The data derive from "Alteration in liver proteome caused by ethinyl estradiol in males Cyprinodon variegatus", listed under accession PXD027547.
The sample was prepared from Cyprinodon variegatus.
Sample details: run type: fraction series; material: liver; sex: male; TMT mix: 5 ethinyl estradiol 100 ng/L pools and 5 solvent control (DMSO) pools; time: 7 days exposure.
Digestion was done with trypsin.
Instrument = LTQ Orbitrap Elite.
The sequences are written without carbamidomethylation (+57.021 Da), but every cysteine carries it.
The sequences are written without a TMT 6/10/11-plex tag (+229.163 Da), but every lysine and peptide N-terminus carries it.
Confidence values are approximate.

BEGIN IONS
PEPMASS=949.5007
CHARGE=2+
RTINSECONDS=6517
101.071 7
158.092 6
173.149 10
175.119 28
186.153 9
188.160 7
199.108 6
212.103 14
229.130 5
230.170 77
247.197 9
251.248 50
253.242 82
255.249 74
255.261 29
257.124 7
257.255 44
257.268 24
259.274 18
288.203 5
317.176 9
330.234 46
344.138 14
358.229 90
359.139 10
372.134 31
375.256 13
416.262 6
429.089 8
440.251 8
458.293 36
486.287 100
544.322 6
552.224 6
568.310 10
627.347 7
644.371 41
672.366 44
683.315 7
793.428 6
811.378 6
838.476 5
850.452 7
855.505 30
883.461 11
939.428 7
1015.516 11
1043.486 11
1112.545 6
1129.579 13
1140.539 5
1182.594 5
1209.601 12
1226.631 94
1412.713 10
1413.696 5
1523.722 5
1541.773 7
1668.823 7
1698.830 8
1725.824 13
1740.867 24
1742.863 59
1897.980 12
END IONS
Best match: QQWPNCPTLQQIR
Probability correct: 0.99
Mass error: +2.0 ppm
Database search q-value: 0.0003
Protein match: Cathepsin B (A0A3Q2EKC1)
Organism: Cyprinodon variegatus
Order not fixed by the main ion series: T8-L9
Fragment ions:
101.07 → imm(Q)
158.09 → y1-NH3
175.12 → y1
199.11 → int(PT)
212.10 → int(PN)
229.13 → int(QQ-CO)
230.17 → tag ion
257.12 → int(QQ)
288.20 → y2
330.23 → a1
358.23 → b1
359.14 → int(CPT)
372.13 → int(PNC)
416.26 → y3
440.25 → int(PTLQ)
458.29 → a2
486.29 → b2
544.32 → y4
568.31 → int(PTLQQ)
644.37 → a3
672.37 → b3
683.32 → int(PNCPTL)
838.48 → y7-NH3
855.51 → y7
883.46 → b5
1043.49 → b6
1112.55 → y9-NH3
1129.58 → y9
1140.54 → b7
1209.60 → y10-NH3
1226.63 → y10
1412.71 → y11
1897.98 → precursor